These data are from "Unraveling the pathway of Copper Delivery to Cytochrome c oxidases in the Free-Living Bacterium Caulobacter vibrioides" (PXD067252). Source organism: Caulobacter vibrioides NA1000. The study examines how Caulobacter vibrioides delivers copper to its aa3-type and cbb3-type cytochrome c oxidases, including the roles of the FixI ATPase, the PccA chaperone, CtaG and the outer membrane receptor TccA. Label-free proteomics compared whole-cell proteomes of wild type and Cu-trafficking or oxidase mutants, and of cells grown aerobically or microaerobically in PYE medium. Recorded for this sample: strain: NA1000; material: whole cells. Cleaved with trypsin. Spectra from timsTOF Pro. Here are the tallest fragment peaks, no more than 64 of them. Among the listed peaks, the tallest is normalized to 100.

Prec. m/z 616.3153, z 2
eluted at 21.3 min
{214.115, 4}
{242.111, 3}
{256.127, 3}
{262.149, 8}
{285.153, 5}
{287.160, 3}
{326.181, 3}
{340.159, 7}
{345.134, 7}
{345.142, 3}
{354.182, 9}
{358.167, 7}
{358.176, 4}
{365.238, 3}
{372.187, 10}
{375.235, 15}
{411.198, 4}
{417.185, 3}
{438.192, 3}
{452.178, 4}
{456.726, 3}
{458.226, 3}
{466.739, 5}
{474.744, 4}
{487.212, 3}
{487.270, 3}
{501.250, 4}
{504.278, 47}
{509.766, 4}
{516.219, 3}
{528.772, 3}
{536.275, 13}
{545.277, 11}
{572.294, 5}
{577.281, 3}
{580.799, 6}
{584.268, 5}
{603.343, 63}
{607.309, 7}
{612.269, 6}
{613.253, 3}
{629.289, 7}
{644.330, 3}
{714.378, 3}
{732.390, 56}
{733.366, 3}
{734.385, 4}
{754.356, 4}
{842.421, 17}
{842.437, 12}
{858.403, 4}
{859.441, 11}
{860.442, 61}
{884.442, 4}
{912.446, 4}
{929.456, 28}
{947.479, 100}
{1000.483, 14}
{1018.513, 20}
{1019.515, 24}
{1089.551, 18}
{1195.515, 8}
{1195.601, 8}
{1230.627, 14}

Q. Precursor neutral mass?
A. 1230.616 Da, obtained as 2 × (m/z − 1.00728).

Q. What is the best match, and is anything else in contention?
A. AAAASQEVELSR, 0.99

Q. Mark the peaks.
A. 262.149 -> y2; 375.235 -> y3; 504.278 -> y4; 603.343 -> y5; 732.390 -> y6; 860.442 -> y7; 947.479 -> y8; 1018.513 -> y9; 509.766 -> y9++; 1089.551 -> y10; 545.277 -> y10++; 580.799 -> y11++; 214.115 -> b3; 285.153 -> b4; 372.187 -> b5; 629.289 -> b7; 714.378 -> y6-H2O; 842.437 -> y7-H2O; 929.456 -> y8-H2O; 501.250 -> y9-NH3++; 536.275 -> y10-H2O++; 572.294 -> y11-NH3++; 354.182 -> b5-H2O; 612.269 -> b7-NH3; 607.309 -> parent-H2O++; 345.142 -> int SQE; 1019.515 -> y9 isotope